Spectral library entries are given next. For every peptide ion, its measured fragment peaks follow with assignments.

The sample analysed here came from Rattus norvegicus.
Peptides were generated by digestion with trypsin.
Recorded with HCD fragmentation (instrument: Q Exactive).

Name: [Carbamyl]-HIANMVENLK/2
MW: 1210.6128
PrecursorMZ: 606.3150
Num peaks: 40
146.059 13
147.112 33 y1
153.076 55 a1
159.091 13
173.128 19
175.119 21
181.071 100 b1
200.139 25
201.123 14
216.097 15
223.154 52
226.117 17
239.096 15
249.134 27
251.149 39
260.195 14 y2
277.128 26
294.155 39 b2
320.171 20
341.217 20
348.165 25
374.237 29 y3
438.269 49
462.202 16 b4-NH3
503.280 31 y4
559.318 14
561.322 13
584.808 36
585.311 37
597.794 14 precursor-NH3 2+
602.351 20 y5
621.296 48
626.363 15
666.340 13
673.361 30
733.388 20 y6
847.433 45 y7
918.468 92 y8
1012.457 13
1031.548 34 y9
Reliability: 90%